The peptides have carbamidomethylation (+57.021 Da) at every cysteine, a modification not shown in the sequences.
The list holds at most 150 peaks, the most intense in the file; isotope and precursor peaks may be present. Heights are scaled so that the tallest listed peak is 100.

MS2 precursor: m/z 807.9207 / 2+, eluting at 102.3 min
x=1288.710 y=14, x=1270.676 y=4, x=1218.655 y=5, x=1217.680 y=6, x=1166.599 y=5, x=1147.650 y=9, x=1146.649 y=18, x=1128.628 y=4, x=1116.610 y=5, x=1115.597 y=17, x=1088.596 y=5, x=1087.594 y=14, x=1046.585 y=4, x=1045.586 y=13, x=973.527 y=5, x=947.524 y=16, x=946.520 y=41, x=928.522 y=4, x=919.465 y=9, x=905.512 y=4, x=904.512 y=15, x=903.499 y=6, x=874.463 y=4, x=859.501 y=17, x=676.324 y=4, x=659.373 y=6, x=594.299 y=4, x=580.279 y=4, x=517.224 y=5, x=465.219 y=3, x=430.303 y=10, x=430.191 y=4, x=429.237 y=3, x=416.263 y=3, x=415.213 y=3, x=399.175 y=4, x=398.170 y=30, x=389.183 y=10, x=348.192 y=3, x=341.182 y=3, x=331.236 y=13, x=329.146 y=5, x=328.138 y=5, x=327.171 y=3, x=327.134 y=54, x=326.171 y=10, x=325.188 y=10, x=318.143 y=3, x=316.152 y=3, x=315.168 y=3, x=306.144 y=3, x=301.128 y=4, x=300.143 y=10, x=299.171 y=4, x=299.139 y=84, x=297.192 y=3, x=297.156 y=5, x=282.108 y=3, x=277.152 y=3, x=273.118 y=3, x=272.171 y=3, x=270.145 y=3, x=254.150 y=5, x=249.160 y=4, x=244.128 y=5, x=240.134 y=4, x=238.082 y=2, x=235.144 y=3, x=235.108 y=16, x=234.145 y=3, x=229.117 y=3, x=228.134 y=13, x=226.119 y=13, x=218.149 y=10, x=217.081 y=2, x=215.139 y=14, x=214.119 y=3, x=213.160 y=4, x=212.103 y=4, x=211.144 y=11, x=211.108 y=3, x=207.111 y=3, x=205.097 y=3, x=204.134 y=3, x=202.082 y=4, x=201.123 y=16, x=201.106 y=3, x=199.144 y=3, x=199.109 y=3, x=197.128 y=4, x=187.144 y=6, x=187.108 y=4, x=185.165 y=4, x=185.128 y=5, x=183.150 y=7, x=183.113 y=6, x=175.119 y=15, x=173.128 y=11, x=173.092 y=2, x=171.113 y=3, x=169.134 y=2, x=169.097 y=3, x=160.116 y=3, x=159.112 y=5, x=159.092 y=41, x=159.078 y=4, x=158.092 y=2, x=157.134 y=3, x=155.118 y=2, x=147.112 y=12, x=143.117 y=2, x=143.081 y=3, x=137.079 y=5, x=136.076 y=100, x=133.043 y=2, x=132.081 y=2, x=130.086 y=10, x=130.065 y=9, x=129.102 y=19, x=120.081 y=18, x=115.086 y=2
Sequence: YYAATVSSLNDVLAK
Confidence: 0.99
Precursor mass error: -2.0 ppm
Backbone bonds with an ion: 11 of 14
Order not fixed by the main ion series: S8-L9, N10-D11
Peak labels: 115.086 [int. AA-CO], 129.102 [y1-H2O], 130.086 [y1-NH3], 136.076 [immonium Y], 137.079 [immonium Y 13C], 143.081 [int. AA], 147.112 [y1], 157.134 [int. LA-CO], 159.112 [int. VS-CO], 169.097 [int. VS-H2O], 173.092 [int. AT], 185.128 [int. LA], 185.165 [int. VL-CO], 187.108 [int. VS], 201.123 [y2-NH3], 207.111 [int. YA-CO], 213.160 [int. VL], 218.149 [y2], 226.119 [int. AAT-H2O], 228.134 [int. LN], 235.108 [int. YA], 244.128 [int. AAT], 297.156 [int. SLN-H2O], 299.139 [a2], 300.143 [a2 13C], 306.144 [int. YAA], 315.168 [int. SLN], 327.134 [b2], 328.138 [b2 13C], 329.146 [int. NDV], 331.236 [y3], 398.170 [b3], 399.175 [b3 13C], 430.191 [int. SLND], 430.303 [y4], 659.373 [y6], 859.501 [y8], 928.522 [y9-H2O], 946.520 [y9], 947.524 [y9 13C], 1045.586 [y10], 1046.585 [y10 13C], 1128.628 [y11-H2O], 1146.649 [y11], 1147.650 [y11 13C], 1217.680 [y12], 1288.710 [y13]

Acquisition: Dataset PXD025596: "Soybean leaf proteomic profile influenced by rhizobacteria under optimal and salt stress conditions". Sample: Glycine max. Recorded for this sample: material: leaf; setting: growth chamber, vermiculite; time: 28 days after planting. The peptides result from digestion with trypsin. The mass spectrometer was Q Exactive HF.